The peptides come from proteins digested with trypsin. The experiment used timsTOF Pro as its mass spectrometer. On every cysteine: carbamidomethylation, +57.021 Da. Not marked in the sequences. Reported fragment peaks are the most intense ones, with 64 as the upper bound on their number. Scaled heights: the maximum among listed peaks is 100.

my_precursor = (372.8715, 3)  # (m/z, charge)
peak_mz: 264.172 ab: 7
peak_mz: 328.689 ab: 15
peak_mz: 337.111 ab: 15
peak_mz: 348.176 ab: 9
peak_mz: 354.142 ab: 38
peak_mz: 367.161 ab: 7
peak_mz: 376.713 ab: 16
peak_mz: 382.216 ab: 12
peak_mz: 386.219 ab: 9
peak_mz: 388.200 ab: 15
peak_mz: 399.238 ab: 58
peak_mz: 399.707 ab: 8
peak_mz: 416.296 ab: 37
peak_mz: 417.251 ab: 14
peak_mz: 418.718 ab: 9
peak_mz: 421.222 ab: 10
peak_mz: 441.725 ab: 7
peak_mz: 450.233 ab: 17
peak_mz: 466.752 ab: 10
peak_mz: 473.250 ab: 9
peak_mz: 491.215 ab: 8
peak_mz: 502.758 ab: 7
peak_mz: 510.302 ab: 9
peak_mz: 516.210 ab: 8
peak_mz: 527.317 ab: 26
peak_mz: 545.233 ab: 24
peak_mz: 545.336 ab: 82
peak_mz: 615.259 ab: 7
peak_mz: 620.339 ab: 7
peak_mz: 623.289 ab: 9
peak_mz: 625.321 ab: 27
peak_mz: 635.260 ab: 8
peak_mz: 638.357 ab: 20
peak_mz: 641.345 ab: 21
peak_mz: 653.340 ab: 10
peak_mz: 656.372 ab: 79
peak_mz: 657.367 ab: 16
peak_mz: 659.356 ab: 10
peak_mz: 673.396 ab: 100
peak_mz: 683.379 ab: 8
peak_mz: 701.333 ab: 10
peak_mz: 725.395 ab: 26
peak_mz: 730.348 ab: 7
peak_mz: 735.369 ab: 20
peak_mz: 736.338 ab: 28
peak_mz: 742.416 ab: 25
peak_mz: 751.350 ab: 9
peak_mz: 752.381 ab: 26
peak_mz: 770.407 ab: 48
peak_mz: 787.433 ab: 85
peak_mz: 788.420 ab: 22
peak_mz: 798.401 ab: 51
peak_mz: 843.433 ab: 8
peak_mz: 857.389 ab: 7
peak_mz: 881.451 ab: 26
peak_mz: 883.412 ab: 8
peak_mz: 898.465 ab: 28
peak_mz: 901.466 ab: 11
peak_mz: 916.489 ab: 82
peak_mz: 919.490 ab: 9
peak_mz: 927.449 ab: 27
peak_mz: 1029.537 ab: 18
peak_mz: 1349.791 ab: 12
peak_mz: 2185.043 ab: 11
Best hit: SLENQELRK
Estimated probability: 0.99
Modified residues: none
Formula: C46H81N15O17
Precursor error: -0.7 ppm
Share of listed intensity explained: 41%
Backbone bonds with an ion: 5 of 8
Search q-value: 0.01
Measured neutral mass: 1115.593 Da
Fragment matches: 416.296 -> y3, 545.336 -> y4, 673.396 -> y5, 787.433 -> y6, 916.489 -> y7, 264.172 -> y4-H2O(2+), 656.372 -> y5-NH3, 328.689 -> y5-NH3(2+), 770.407 -> y6-NH3, 898.465 -> y7-H2O, 450.233 -> y7-NH3(2+)